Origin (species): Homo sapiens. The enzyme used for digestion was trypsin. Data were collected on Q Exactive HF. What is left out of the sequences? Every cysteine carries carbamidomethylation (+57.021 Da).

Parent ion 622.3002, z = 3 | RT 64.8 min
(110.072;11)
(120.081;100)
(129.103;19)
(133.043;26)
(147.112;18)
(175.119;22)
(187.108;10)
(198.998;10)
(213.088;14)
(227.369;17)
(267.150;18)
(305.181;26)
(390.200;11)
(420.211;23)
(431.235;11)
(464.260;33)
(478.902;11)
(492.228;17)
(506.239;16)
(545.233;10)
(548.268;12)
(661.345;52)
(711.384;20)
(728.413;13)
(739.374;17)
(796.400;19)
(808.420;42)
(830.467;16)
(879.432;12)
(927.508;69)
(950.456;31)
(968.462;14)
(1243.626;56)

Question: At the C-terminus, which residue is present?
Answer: Lysine [K].

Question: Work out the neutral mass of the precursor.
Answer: A neutral mass of 1863.879 Da follows from (m/z − 1.00728) × 3.

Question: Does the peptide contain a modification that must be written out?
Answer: No.

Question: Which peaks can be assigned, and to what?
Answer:
m/z 120.081: imm F
m/z 129.103: y1-H2O
m/z 133.043: imm C(cam)
m/z 147.112: y1
m/z 305.181: y3
m/z 420.211: y4
m/z 548.268: y5
m/z 661.345: y6
m/z 739.374: b6
m/z 796.400: b7
m/z 808.420: y7
m/z 879.432: b8-H2O
m/z 950.456: y8-H2O
m/z 968.462: y8

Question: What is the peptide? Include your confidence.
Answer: QEREPVGTCFLQDGTK (confident, 99%)

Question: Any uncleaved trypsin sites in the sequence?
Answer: 1: after R3.

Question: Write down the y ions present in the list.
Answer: y1, y3, y4, y5, y6, y7 and y8.

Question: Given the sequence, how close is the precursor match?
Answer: Compared with the calculated m/z (622.3001), the error amounts to +0.1 ppm.

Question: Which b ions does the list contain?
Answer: b6 and b7.